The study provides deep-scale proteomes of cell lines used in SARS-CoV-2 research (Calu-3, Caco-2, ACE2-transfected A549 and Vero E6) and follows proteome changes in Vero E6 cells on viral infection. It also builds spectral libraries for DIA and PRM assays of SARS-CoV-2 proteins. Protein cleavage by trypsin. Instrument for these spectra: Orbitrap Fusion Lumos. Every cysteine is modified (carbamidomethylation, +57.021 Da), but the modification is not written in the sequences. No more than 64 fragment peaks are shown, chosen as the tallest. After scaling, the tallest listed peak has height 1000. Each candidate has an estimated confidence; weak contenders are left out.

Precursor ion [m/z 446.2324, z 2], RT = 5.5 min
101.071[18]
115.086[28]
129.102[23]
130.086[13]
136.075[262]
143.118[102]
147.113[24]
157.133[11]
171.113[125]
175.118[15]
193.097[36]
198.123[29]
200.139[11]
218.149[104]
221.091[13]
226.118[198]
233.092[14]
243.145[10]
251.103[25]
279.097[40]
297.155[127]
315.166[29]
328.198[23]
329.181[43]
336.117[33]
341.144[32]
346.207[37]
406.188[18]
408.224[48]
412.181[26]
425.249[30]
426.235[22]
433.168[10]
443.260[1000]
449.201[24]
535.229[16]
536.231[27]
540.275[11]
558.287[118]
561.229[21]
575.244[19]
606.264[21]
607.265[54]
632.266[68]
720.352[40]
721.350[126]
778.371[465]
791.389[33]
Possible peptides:
#1 LGYDPQAK [high]
Modifications: none; Bonds covered: 7 of 7; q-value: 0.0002; Precursor neutral mass: 890.450 Da; Order not fixed by the main ion series: none
Peaks accounted for:
- y4, 443.26
- y7, 778.37
- imm(Y), 136.08
- int. PQ, 226.12
- int. PQA, 297.16
- y6, 721.35
- b2, 171.11
- y5, 558.29
- y2, 218.15
- a2, 143.12
- y3-NH3, 329.18
- int. YD, 279.10
- y3, 346.21
- int. GY-CO, 193.10
- int. GYD, 336.12
- int. DPQ, 341.14
- y4-H2O, 425.25
- int. PQ-CO, 198.12
- int. DPQA, 412.18
- int. YD-CO, 251.10
- b4, 449.20
- y1, 147.11
- y1-H2O, 129.10
- y3-H2O, 328.20
- y4-NH3, 426.24
- imm(Q), 101.07
- int. GY, 221.09
- y1-NH3, 130.09
- y5-H2O, 540.28
- y2-H2O, 200.14
- int. GYDP, 433.17